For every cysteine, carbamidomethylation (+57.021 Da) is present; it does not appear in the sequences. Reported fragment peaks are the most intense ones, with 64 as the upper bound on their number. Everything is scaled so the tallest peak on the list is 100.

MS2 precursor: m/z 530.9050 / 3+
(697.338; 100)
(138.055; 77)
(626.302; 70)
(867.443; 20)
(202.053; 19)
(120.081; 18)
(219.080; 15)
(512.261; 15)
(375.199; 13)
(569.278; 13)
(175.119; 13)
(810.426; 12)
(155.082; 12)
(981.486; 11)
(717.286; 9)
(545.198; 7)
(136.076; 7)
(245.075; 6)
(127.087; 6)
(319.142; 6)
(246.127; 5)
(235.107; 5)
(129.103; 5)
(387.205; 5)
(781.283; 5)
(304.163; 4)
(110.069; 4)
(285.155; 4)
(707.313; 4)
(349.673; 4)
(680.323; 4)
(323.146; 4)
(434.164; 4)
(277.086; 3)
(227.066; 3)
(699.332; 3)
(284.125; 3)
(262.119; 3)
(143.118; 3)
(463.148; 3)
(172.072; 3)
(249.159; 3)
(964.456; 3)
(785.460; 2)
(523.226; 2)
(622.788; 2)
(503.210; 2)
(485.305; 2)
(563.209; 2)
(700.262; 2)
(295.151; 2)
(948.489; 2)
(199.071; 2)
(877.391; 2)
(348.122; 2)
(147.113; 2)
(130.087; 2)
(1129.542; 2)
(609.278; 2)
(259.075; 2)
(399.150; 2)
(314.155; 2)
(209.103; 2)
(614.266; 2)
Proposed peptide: AM(ox)EDFNGLAGGHAER [99%]
Modifications: oxidation on M2
Calculated mass: 1589.6893 Da
Explained intensity: 67%
From protein: PH domain-containing protein (SMACR_06313, A0A8S9A2Y7)
Taxon: Sordaria macrospora
Precursor neutral mass: 1589.693 Da
Stretches of unproven order: A1-M2
Fragment ions: 120.081 imm F | 155.082 b2-CH4SO | 172.072 int NG | 175.119 y1 | 209.103 int HA | 219.080 b2 | 227.066 int ED-H2O | 245.075 int ED | 259.075 int M(ox)E-H2O | 262.119 int FN | 277.086 int M(ox)E | 284.125 b3-CH4SO | 285.155 int NGL | 304.163 y2 | 319.142 int FNG | 323.146 int AGGH | 348.122 b3 | 375.199 y3 | 399.150 b4-CH4SO | 434.164 int DFNG | 463.148 b4 | 512.261 y4 | 569.278 y5 | 609.278 y6-NH3 | 626.302 y6 | 697.338 y7 | 717.286 b7-CH4SO | 781.283 b7 | 810.426 y8 | 867.443 y9 | 964.456 y10-NH3 | 981.486 y10

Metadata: Origin (species): Sordaria macrospora. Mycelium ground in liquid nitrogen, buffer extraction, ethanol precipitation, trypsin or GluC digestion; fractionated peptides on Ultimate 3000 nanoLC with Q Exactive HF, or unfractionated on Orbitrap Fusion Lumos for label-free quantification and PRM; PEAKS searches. Sample details: strain: R19027 (wild type); genotype: wild type; genome: PRJNA391581; material: mycelium; time: 7 days; medium: BMM liquid medium; method: trypsin digestion, pH 8. enzyme=trypsin.